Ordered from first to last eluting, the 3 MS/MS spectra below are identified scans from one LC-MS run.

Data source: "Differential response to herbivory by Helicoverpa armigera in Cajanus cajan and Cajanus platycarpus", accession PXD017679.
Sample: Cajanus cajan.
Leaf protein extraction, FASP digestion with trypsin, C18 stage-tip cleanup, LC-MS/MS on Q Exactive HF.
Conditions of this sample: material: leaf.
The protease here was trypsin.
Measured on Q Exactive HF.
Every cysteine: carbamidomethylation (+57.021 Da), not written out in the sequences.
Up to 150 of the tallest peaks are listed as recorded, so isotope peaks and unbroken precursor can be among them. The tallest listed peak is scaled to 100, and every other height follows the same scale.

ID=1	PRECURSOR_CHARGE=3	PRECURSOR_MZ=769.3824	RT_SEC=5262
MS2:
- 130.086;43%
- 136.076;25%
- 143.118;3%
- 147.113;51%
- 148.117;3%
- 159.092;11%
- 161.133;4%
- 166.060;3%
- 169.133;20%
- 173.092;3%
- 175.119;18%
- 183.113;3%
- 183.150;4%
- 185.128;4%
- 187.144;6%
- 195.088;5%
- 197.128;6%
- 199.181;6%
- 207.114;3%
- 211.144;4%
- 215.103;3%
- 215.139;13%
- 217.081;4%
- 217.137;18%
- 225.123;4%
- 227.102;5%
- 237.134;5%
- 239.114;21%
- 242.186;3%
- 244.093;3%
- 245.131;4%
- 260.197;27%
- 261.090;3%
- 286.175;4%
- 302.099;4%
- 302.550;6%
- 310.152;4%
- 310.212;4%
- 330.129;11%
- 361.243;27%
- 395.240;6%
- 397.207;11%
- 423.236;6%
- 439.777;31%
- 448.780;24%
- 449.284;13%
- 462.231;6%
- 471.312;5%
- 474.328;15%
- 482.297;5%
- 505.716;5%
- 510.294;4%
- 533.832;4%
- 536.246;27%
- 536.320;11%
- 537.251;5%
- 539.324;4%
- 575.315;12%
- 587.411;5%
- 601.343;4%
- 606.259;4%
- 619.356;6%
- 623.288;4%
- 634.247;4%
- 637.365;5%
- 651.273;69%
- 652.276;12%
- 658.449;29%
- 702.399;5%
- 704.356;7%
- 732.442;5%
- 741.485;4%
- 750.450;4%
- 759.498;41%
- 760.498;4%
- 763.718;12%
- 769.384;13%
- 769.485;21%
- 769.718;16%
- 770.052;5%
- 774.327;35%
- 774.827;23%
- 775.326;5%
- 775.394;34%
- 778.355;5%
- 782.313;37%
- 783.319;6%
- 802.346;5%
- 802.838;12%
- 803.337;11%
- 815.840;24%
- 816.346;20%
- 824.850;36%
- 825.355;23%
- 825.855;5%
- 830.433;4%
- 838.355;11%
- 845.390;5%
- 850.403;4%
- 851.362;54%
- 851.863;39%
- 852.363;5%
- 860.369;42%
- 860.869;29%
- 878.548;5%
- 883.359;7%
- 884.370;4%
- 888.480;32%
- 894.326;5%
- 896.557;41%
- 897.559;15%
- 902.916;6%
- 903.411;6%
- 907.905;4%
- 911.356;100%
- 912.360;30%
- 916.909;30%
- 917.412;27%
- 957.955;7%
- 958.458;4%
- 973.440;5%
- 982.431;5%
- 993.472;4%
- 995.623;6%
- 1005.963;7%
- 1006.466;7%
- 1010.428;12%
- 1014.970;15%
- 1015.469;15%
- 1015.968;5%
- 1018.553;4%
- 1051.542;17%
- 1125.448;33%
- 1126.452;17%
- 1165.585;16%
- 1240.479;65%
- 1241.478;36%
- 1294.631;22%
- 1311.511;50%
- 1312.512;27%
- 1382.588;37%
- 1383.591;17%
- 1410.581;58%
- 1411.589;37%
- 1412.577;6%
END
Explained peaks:
911.356  b7
651.273  b5
1240.479  b10
1410.581  b12
851.362  b15-H2O++
147.113  y1
1311.511  b11
130.086  y1-NH3
860.369  b15++
759.498  y7
896.557  y8
851.863  b15-H2O++ isotope
782.313  b6
1411.589  b12 isotope
1382.588  a12
1241.478  b10 isotope
824.850  b14++
774.327  b13++
1125.448  b9
439.777  y8-H2O++
916.909  b16++
912.360  b7 isotope
658.449  y6
860.869  b15++ isotope
917.412  b16++ isotope
536.246  b4
260.197  y2
1312.512  b11 isotope
361.243  y3
136.076  imm Y
815.840  b14-H2O++
448.780  y8++
825.355  b14++ isotope
774.827  b13++ isotope
239.114  internal-HT
816.346  b14-H2O++ isotope
1126.452  b9 isotope
1383.591  a12 isotope
769.718  p+++ isotope
897.559  y8 isotope
1014.970  b18-H2O++
474.328  y4
1015.469  b18-H2O++ isotope
449.284  y8++ isotope
215.139  internal-LT
769.384  p+++
652.276  b5 isotope
1010.428  b8
330.129  internal-VDD
883.359  a7
783.319  b6 isotope
187.144  internal-LT-CO
995.623  y9
197.128  internal-LT-H2O
423.236  internal-HTAI
1015.968  b18-H2O++ 2nd isotope
852.363  b15-H2O++ 2nd isotope
587.411  y5
770.052  p+++ 2nd isotope
505.716  b8++
537.251  b4 isotope
973.440  b17++
825.855  b14++ 2nd isotope
894.326  b7-NH3
878.548  y8-H2O
775.326  b13++ 2nd isotope
237.134  internal-VH
982.431  a8
884.370  a7 isotope
286.175  internal-TAI
741.485  y7-H2O
760.498  y7 isotope
533.832  y10++
310.152  internal-HTA
907.905  b16-H2O++
634.247  b5-NH3
217.081  internal-TD
302.099  internal-DDA
185.128  internal-AI
173.092  internal-TA
148.117  y1 isotope
215.103  internal-VD
242.186  y2-H2O
261.090  internal-ME
Peptide call: RYTDDMEVDDAVHTAILTLK (very high, 99%)
PTMs: none

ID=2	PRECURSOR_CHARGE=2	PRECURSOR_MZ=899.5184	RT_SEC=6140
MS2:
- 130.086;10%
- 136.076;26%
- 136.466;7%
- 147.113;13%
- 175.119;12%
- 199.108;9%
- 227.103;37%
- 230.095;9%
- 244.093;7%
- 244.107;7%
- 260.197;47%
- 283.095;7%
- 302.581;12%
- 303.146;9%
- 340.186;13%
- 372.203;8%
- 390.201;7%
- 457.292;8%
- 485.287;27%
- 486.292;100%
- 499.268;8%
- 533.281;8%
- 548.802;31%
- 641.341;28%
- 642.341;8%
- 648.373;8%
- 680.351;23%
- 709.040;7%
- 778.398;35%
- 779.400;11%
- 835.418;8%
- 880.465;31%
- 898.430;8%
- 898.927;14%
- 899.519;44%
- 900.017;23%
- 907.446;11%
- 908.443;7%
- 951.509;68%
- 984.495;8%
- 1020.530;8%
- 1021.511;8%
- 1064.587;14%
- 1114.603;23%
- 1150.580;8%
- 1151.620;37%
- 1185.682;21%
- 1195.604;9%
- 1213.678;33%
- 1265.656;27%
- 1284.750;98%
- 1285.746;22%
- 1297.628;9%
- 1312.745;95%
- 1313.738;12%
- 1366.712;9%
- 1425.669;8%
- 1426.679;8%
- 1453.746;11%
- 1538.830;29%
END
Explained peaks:
486.292  y4
1284.750  a12
1312.745  b12
260.197  y2
899.519  p++
1213.678  b11
548.802  b10-H2O++
1538.830  b14
136.076  imm Y
900.017  p++ isotope
1114.603  b10
1285.746  a12 isotope
1185.682  a11
147.113  y1
340.186  internal-PEL
1313.738  b12 isotope
130.086  y1-NH3
303.146  b2-NH3
499.268  b9-H2O++
Peptide call: YRPGMPILSVVVPELK (high, 90%)
PTMs: none
Likely co-fragmented peptide: GGETSTNSIASIFAWTR/2 at m/z 899.44, with y1 175.119, b3 244.093, y4 533.281, y5 680.351, y7 880.465, y8 951.509, y9 1064.587, y10 1151.620, y11 1265.656, y12 1366.712, y13 1453.746

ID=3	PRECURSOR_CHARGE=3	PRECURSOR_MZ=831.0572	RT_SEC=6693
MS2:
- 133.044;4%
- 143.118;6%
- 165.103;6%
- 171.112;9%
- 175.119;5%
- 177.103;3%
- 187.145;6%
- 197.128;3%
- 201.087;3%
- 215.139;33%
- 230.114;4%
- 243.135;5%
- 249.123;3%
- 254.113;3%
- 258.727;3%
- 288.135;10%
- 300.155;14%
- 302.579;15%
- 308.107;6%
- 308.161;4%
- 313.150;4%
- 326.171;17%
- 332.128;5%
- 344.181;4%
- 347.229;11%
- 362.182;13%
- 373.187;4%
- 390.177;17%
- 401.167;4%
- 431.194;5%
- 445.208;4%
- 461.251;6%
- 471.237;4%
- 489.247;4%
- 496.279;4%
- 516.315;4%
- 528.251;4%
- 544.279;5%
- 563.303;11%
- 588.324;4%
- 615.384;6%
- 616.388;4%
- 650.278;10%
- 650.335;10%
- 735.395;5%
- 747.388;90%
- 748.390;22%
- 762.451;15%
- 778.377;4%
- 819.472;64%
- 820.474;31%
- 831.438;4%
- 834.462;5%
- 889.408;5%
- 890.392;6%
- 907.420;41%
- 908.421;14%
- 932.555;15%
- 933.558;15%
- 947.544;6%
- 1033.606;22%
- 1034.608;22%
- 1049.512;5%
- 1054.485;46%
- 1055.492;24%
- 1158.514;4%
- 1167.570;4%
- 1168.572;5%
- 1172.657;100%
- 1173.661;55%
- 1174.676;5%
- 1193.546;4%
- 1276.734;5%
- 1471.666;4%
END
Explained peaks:
747.388  y7
1054.485  y9
907.420  y8
1055.492  y9 isotope
748.390  y7 isotope
300.155  b3
908.421  y8 isotope
347.229  y3
563.303  y5
650.335  y6
171.112  b2
143.118  a2
890.392  y8-NH3
431.194  b4
1168.572  y10 isotope
889.408  y8-H2O
332.128  internal-AEM
544.279  b5
401.167  internal-PSSE
445.208  y8-H2O++
1193.546  b11
1167.570  y10
133.044  imm C(cam)
Peptide call: VAEMITQTFGDMLFCPSSESLK (very high, 99%)
PTMs: only the fixed ones